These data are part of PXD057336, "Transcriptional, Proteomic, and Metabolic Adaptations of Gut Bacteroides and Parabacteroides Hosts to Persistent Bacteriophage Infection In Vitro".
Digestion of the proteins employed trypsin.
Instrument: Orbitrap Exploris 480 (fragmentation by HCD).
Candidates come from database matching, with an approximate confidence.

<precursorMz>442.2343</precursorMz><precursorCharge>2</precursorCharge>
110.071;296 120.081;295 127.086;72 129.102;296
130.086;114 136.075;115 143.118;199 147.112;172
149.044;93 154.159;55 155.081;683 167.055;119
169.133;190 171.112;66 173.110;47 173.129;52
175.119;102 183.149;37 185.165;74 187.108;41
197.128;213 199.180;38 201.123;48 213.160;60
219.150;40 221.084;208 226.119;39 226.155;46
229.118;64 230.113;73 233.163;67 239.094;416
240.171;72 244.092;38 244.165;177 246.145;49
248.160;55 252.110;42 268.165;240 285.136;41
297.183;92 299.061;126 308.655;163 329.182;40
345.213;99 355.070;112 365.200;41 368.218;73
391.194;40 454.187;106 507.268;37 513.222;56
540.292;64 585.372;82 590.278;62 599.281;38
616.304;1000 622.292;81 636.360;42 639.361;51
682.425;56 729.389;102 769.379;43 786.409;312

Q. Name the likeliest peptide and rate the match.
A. {"PGLPQSER": "probable, 95%"}

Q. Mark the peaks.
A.
| m/z | ion |
|---|---|
| 175.119 | y1 |
| 391.194 | y3 |
| 616.304 | y5 |
| 308.655 | y5++ |
| 729.389 | y6 |
| 365.200 | y6++ |
| 786.409 | y7 |
| 155.081 | b2 |
| 268.165 | b3 |
| 599.281 | y5-NH3 |
| 769.379 | y7-NH3 |
| 127.086 | a2 |
| 240.171 | a3 |

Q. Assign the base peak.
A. Assignment for m/z 616.304: y5, i.e. the last 5 residues (PQSER), charge 1+.

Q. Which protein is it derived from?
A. DUF4837 family protein (BILFYP9_04503, A0A6N2XDY2, Bacteroides intestinalis), residues 65 to 72 (other genes whose proteins hold it: 5).

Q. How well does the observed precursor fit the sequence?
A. Calc. m/z 442.2352, error -2.1 ppm.